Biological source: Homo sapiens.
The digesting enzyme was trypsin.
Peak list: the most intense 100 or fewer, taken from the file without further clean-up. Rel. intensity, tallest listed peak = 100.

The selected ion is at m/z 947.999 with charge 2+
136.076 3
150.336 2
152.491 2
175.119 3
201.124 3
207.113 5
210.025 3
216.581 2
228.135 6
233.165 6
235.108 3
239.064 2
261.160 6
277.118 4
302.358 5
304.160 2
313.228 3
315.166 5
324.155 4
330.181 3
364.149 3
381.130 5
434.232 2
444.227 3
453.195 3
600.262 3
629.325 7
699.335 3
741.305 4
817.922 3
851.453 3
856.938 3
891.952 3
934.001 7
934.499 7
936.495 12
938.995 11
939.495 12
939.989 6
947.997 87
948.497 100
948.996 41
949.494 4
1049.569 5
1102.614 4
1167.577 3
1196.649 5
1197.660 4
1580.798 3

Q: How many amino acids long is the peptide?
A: Number of residues: 16.

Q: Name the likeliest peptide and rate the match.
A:
1. PPEEFVFIHAVPVEER: 0.90

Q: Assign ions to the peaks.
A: 175.119 (y1) | 304.160 (y2) | 629.325 (y5) | 936.495 (y8) | 1049.569 (y9) | 1196.649 (y10) | 324.155 (b3) | 453.195 (b4) | 600.262 (b5) | 699.335 (b6) | 1167.577 (b10) | 938.995 (parent-H2O(2+)) | 939.495 (parent-H2O(2+)+i) | 939.989 (parent-H2O(2+)+2i) | 1197.660 (y10+i)

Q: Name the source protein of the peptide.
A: Heterogeneous nuclear ribonucleoprotein U-like protein 2 (HNRNPUL2, Q1KMD3), residues 424 to 439.